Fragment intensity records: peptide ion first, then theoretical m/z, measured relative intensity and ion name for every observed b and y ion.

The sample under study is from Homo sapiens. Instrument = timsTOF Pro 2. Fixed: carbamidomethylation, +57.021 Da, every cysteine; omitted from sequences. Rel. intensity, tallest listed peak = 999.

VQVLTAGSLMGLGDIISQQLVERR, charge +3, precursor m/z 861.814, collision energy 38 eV
(228.1343 180) b2
(327.2027 342) b3
(331.2201 443) y2
(440.2867 309) b4
(541.3344 348) b5
(612.3715 432) b6
(621.3699 342) y10++
(678.8834 270) y11++
(707.3940 314) y12++
(756.4250 129) b8
(763.9361 460) y13++
(792.4468 415) y14++
(857.9670 522) y15++
(914.5091 298) y16++
(958.0251 348) y17++
(986.5358 365) y18++
(1022.0544 432) y19++
(1072.5782 550) y20++
(1129.1202 432) y21++
(1170.6552 152) b12
(1178.6545 999) y22++

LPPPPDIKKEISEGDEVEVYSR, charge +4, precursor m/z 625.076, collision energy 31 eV
(425.2143 961) y3
(524.2827 669) y4
(558.3266 679) b10++
(653.3253 999) y5
(752.3937 839) y6
(808.9302 641) b15++
(873.4514 368) b16++
(940.9836 716) y16++
(987.5070 990) b18++
(996.4633 170) y8
(1047.0234 434) y18++
(1053.4847 528) y9
(1095.5499 622) y19++
(1269.5593 415) y11

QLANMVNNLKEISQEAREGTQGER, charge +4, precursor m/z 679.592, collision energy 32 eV
(242.1499 508) b2
(313.1870 248) b3
(427.2299 543) b4
(489.2416 497) y4
(502.2494 999) y9++
(558.2704 393) b5
(566.7707 335) y10++
(630.8000 606) y11++
(647.3107 421) y6
(674.3160 600) y12++
(728.3848 578) b13++
(730.8580 641) y13++
(776.3533 219) y7
(795.3793 410) y14++
(859.4268 681) y15++
(885.4247 225) b8
(915.9689 531) y16++
(972.9903 508) y17++
(1003.4916 121) y9
(1030.0118 410) y18++
(1079.5460 283) y19++
(1145.0663 144) y20++